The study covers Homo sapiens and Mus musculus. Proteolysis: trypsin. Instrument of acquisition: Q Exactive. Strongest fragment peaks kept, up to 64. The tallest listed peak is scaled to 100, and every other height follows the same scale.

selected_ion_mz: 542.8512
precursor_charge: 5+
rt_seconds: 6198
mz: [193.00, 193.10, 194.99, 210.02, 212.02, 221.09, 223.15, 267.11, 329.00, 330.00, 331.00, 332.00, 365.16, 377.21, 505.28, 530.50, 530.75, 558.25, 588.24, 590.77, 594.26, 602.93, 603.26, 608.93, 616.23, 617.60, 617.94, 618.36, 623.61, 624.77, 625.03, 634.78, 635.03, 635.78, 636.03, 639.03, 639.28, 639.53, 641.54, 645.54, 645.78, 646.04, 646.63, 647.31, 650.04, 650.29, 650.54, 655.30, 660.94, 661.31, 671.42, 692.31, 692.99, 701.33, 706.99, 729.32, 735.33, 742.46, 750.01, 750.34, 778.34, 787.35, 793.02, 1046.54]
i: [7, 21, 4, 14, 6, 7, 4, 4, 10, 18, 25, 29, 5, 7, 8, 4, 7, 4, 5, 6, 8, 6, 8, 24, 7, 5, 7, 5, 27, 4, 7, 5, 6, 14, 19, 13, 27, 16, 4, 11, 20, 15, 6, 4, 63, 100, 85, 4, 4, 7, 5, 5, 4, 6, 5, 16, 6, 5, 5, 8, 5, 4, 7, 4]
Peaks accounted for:
377.21	y3 +TTR
505.28	y4 +Q
618.36	y5 +L
623.61	y15 3+
661.31	y16 3+ +I
706.99	y17 3+ +H
750.01	y18 3+ +E
793.02	y19 3+ +E
729.32	b6
365.16	b6 2+
701.33	a6
750.34	y18 3+ isotope
Peptide call: LGYEEHIPGQTRDWNEELQTTR with a potassium ion in place of a proton (+37.956 Da); the site is not settled, probability 0.40